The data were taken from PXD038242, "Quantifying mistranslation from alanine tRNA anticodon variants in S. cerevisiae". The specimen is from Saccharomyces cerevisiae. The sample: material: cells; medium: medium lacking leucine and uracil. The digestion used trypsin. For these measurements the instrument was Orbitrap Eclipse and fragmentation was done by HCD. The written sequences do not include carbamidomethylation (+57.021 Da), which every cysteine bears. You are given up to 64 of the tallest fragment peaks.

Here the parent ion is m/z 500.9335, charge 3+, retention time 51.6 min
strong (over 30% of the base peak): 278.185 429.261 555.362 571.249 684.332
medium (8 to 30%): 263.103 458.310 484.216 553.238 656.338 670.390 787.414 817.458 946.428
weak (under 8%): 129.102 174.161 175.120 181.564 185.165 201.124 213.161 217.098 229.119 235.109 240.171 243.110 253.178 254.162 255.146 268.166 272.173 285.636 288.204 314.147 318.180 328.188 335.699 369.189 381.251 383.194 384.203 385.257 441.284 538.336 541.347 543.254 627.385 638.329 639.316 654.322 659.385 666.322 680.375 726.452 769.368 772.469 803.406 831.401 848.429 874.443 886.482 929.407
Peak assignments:
* 175.120 = y1 +R
* 288.204 = y2 +L
* 458.310 = y3 +K(+42.01)
* 555.362 = y4 +P
* 278.185 = y4^2
* 670.390 = y5 +D
* 335.699 = y5^2
* 817.458 = y6 +F
* 254.162 = b2 +RP
* 369.189 = b3 +D
* 484.216 = b4 +D
* 571.249 = b5 +S
* 684.332 = b6 +L
* 831.401 = b7 +F
* 946.428 = b8 +D
* 441.284 = y3-17
* 538.336 = y4-17
* 553.238 = b5-18
* 666.322 = b6-18
* 929.407 = b8-17
* 543.254 = a5
* 656.338 = a6
* 803.406 = a7
* 201.124 = int SL
* 235.109 = int FD-28
* 240.171 = int PK(+42.01)-28
* 263.103 = int FD
* 268.166 = int PK(+42.01)
* 381.251 = int PK(+42.01)L
* 383.194 = int DPK(+42.01)
Possible peptides: {"RPDDSLFDPK(+42.01)LR": 0.99}
Modified residues: acetylation on K10
Theoretical neutral mass: 1499.7732 Da
Bond coverage: 10 of 11
Protein match: Delta(7)-sterol 5(6)-desaturase ERG3 (ERG3, P32353)
Residues: 315-326
Organism: Saccharomyces cerevisiae
Neutral mass: 1499.779 Da
Probable co-eluting peptide: IVDMGLVPR [z=2] - b2 213.161, y2 272.173, b3 328.188, y5 541.347, y7 787.414, y8 886.482